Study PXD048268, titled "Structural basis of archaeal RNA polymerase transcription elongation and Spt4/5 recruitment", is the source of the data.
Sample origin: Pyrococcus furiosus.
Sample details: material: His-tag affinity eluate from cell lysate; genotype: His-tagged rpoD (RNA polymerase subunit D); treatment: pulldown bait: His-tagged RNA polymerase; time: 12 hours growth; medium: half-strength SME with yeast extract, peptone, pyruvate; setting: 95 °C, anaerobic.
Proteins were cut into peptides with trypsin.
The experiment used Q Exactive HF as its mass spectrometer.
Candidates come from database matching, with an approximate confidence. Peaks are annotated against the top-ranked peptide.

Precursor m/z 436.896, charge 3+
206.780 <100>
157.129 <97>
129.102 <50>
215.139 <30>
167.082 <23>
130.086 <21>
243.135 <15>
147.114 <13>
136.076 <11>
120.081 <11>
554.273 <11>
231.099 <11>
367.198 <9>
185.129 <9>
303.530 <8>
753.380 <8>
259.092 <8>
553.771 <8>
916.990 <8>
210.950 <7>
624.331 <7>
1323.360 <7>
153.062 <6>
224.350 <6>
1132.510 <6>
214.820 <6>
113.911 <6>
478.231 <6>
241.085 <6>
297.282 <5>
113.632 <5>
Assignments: 147.114: y1 +K | 367.198: y3 +GY | 624.331: y5 +KE | 753.380: y6 +E | 185.129: b2 +AL | 129.102: y1-H2O | 130.086: y1-NH3 | 478.231: y4-H2O | 553.771: y9-H2O^2 | 554.273: y9-NH3^2 | 136.076: imm(Y)
Call: ALEELEKEGYK
How sure: 0.99
Lower-ranked matches: none close
Calculated monoisotopic mass: 1307.6609 Da
Explained intensity: 29%
Cleavages seen: 5 of 10
From protein: Glutamine synthetase (glnA, Q05907)
Precursor neutral mass: 1307.666 Da